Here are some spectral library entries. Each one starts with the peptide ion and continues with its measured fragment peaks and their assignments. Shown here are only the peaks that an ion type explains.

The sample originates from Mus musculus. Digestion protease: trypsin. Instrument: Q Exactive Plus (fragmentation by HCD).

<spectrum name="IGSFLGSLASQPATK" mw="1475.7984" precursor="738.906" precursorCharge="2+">
<mass>120.081 129.102 130.086 147.112 171.112 173.128 201.123 207.112 230.150 233.164 235.106 240.134 248.159 258.144 261.159 270.143 274.119 292.128 329.181 348.191 377.218 387.202 398.240 405.214 416.250 527.284 631.339 702.377 815.463 902.493 941.500 959.513 1072.597</mass>
<y>37 15 10 17 15 12 9 13 5 19 10 19 11 22 16 8 21 20 5 6 24 16 10 27 100 7 25 34 17 19 9 86 30</y>
<annotation>"imm(F)" "y1-H2O" "y1-NH3" "y1" "b2" "internal SL-CO" "internal SL" "internal SF-CO" "a3" "internal FL-CO" "internal SF" "b3-H2O" "y2" "b3" "internal FL" "internal PAT" "internal GSF-H2O" "internal GSF" "internal GSLA" "internal SFL" "a4" "b4-H2O" "y4-H2O" "b4" "y4" "y5-NH3" "y6" "y7" "y8" "y9" "y10-H2O" "y10" "y11"</annotation>
</spectrum>
Confidence: secure, 99%

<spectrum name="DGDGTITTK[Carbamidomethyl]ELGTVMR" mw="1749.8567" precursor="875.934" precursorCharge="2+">
<mass>171.111 175.119 201.123 230.077 288.081 306.159 331.124 345.104 428.140 446.151 506.272 541.223 559.235 563.297 596.820 653.360 676.381 723.387 732.397 805.424 818.423 866.926 990.537 1075.488 1091.587 1174.621 1192.634 1305.721</mass>
<y>7 23 19 10 7 8 7 7 38 17 6 16 7 28 16 11 29 6 16 39 11 13 31 7 46 6 100 27</y>
<annotation>"internal LG" "y1" "internal TV" "internal GDG" "b3" "y2" "internal GDGT" "b4" "b5-H2O" "b5" "y4" "b6-H2O" "b6" "y5" "y10++" "y11++" "y6" "y13-H2O++" "y13++" "y7" "y15++" "parent-H2O++" "y8" "b10" "y9" "y10-H2O" "y10" "y11"</annotation>
</spectrum>
Confidence: probable, 90%

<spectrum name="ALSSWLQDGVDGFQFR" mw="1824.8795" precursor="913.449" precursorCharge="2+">
<mass>157.133 159.091 175.119 185.128 201.123 242.149 244.093 246.124 254.149 272.175 274.119 300.171 322.187 341.182 343.138 361.150 387.202 450.245 527.260 597.316 640.347 654.335 769.362 868.429 925.450 1040.479 1151.509 1168.538 1281.620 1467.695 1641.760</mass>
<y>36 50 30 40 11 15 14 9 14 10 21 8 12 16 29 17 7 16 19 7 10 100 46 13 97 76 42 80 79 16 10</y>
<annotation>"a2" "imm(W)" "y1" "b2" "internal LS" "internal LQ" "internal QD" "internal SW-CO" "b3-H2O" "internal WL-CO" "internal SW" "internal WL" "y2" "b4-H2O" "internal SSW-H2O" "internal SSW" "internal SWL" "y3" "b5-H2O" "y4" "b6-H2O" "y5" "y6" "y7" "y8" "y9" "y10-NH3" "y10" "y11" "y12" "y14"</annotation>
</spectrum>
Confidence: secure, 99%

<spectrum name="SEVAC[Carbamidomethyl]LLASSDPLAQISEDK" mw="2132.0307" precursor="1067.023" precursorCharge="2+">
<mass>147.113 183.149 201.123 211.143 213.087 217.081 232.075 246.127 262.140 274.122 316.149 345.160 369.177 410.241 458.240 478.214 547.221 591.299 632.306 642.297 660.301 702.331 719.358 755.374 773.379 790.396 844.426 1000.530 1115.549 1202.596 1289.624 1342.641 1360.657 1473.744 1586.834 1746.847</mass>
<y>15 12 11 9 9 26 9 9 14 9 24 15 9 10 20 37 8 25 9 16 16 17 24 14 9 20 9 100 16 30 62 9 65 41 18 9</y>
<annotation>"y1" "internal PL-CO" "internal IS" "internal PL" "internal DP" "b2" "internal AC[Carbamidomethyl]" "internal C[Carbamidomethyl]L-CO" "y2" "internal C[Carbamidomethyl]L" "b3" "internal AC[Carbamidomethyl]L" "b4-H2O" "internal PLAQ" "internal AC[Carbamidomethyl]LL" "y4" "b5" "y5" "a6" "b6-H2O" "b6" "y6-NH3" "y6" "b7-H2O" "b7" "y7" "b8" "y9" "y10" "y11" "y12" "y13-H2O" "y13" "y14" "y15" "y16"</annotation>
</spectrum>
Confidence: secure, 99%